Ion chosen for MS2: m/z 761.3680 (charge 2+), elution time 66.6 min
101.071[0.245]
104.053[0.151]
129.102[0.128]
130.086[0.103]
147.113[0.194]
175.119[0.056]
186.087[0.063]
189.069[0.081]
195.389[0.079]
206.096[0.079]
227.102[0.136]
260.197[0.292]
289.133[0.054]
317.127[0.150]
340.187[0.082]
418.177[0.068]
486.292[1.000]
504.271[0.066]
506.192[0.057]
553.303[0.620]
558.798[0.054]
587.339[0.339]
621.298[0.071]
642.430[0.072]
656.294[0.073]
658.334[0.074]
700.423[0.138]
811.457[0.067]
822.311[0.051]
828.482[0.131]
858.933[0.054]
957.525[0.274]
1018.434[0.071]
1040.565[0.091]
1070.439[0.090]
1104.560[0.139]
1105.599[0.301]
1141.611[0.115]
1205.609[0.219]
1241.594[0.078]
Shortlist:
#1 MGQTM[Oxidation]EQLTPELK 0.99
Elemental formula: C63H108N16O23S2; Calculated mass: 1520.7215 Da; Share of listed intensity explained: 73%; Bond coverage: 10 of 12; Organism: Homo sapiens; Observed mass: 1520.721 Da; Residues the ladder does not order: M1-G2, P10-E11
Ions assigned:
101.071  imm Q
104.053  imm M
129.102  y1-H2O
130.086  y1-NH3
147.113  y1
186.087  internal-GQ
189.069  b2
227.102  internal-PE
260.197  y2
289.133  a3
317.127  b3
340.187  internal-PEL
418.177  b4
486.292  y4
506.192  internal-QTM[Oxidation]E
587.339  y5
658.334  y11-H2O 2+
700.423  y6
811.457  y7-NH3
822.311  b7
828.482  y7
957.525  y8
1018.434  b9-H2O
1040.565  y9-CH4SO
1104.560  y9
1141.611  y10-CH4SO
1205.609  y10

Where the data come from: The sample under study is from Homo sapiens. Sample details: extract: depleted plasma, basic reversed-phase peptide fraction; fraction: 3. Fragmentation type: HCD.